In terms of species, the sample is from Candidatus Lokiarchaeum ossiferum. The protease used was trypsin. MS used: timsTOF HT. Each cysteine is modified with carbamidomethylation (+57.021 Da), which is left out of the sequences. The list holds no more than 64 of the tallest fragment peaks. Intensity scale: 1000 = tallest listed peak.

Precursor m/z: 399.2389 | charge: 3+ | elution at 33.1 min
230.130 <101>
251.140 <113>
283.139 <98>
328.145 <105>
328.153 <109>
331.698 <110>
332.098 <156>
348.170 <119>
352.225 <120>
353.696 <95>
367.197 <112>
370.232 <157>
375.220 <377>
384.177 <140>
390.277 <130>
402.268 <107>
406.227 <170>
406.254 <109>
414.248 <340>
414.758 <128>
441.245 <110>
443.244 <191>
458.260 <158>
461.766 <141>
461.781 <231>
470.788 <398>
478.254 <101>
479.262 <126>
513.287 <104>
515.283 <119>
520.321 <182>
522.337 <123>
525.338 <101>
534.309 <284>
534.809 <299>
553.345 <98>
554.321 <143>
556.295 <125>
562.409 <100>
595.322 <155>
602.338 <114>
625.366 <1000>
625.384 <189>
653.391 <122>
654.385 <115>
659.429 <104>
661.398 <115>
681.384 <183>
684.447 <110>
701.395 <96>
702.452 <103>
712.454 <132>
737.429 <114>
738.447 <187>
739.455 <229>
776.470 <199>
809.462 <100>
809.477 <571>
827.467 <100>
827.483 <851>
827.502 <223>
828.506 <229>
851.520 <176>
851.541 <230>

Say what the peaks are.
375.220 is y3 +LDK; 625.366 is y5 +LH; 738.447 is y6 +I; 851.541 is y7 +L; 534.309 is y9^2+ +TD; 458.260 is b4; 328.153 is b3-NH3; 554.321 is b5-NH3; 479.262 is int. LHLD; 534.809 is y9^2+ isotope

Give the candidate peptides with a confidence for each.
1. KTDLILHLDK | 95%

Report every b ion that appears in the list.
b4.